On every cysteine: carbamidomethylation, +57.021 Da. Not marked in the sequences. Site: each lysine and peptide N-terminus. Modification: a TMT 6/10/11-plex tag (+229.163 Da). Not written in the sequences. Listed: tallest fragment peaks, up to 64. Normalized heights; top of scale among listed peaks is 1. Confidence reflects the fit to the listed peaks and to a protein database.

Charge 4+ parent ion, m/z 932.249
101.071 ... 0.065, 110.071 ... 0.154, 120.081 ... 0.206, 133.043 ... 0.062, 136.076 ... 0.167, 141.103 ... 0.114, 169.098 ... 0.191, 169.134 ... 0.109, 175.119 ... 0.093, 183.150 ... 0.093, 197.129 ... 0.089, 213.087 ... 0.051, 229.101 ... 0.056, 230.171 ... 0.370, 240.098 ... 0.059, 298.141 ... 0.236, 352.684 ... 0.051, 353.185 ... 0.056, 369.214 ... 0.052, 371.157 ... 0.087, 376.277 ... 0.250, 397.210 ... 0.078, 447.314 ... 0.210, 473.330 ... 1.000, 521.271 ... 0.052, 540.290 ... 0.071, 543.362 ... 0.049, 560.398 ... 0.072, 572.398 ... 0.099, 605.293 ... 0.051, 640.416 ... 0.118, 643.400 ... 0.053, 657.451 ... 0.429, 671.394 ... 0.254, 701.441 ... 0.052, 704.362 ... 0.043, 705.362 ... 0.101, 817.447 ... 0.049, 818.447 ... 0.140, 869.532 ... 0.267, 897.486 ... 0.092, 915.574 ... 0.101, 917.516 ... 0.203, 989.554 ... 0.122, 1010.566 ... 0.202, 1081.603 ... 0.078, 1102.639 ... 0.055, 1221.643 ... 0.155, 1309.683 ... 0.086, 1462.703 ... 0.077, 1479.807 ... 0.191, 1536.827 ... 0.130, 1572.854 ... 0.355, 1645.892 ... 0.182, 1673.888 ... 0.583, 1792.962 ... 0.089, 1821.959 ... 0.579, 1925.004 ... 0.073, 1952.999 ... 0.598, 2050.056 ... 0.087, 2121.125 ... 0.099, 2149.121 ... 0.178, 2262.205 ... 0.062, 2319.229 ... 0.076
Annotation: 101.071 is immonium Q; 110.071 is immonium H; 120.081 is immonium F; 133.043 is immonium C(cam); 136.076 is immonium Y; 230.171 is cleaved tag; 298.141 is internal PAE; 376.277 is y_1; 397.210 is internal PAEV; 473.330 is y_2; 572.398 is y_3; 701.441 is y_4; 869.532 is y_6; 1479.807 is b_8; 1536.827 is b_9; 1645.892 is a_10; 1673.888 is b_10
Possible identities: {"YQCVKLNDGHFMPVLGFGTYAPAEVPK": 0.90}
Formula: C164[13C]12H268N37[15N]3O44S2
Order not fixed by the main ion series: Y1-D8, F11-A21, P22-A23

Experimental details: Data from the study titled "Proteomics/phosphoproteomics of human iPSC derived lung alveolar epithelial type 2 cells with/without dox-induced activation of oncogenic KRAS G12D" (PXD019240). This one is from Homo sapiens. Sample details: strain: iPSC line with NKX2-1 GFP and SFTPC tdTomato reporters; material: iPSC-derived alveolar epithelial type 2 cells; genotype: doxycycline-inducible KRAS G12D in AAVS1; extract: whole proteome; tmt mix: doxycycline vs vehicle. Proteins were digested with trypsin. Acquisition instrument: Q Exactive HF-X. These are deconvoluted peaks, so an ion of higher charge, the precursor included, can appear at its 1+ m/z.